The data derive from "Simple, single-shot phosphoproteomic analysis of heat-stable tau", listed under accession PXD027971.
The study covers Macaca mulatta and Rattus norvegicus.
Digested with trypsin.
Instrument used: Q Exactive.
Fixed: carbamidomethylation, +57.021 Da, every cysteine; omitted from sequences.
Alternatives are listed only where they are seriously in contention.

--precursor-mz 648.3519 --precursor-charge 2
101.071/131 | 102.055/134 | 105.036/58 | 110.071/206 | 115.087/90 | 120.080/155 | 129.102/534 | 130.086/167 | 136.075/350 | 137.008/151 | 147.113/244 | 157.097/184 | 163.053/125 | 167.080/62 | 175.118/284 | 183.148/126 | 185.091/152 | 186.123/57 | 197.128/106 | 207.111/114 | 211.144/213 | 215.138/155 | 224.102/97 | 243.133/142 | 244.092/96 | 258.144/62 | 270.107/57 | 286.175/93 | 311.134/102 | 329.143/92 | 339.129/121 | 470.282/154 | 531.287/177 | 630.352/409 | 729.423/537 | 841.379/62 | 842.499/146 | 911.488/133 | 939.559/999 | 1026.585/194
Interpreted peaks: 175.118 = y1 | 531.287 = y4 | 630.352 = y5 | 729.423 = y6 | 842.499 = y7 | 939.559 = y8 | 470.282 = y8²⁺ | 1026.585 = y9 | 270.107 = b3 | 339.129 = b4-H2O | 157.097 = int. PS-CO | 167.080 = int. PS-H2O | 183.148 = int. PL-CO | 185.091 = int. PS | 211.144 = int. PL | 101.071 = immonium Q | 102.055 = immonium E
Call: DGPSPLVVEQVR
ID confidence: 99%
Modified residues: none
Chemical formula: C56H94N16O19
Calculated monoisotopic mass: 1294.6881 Da
Backbone bonds with an ion: 7 of 11
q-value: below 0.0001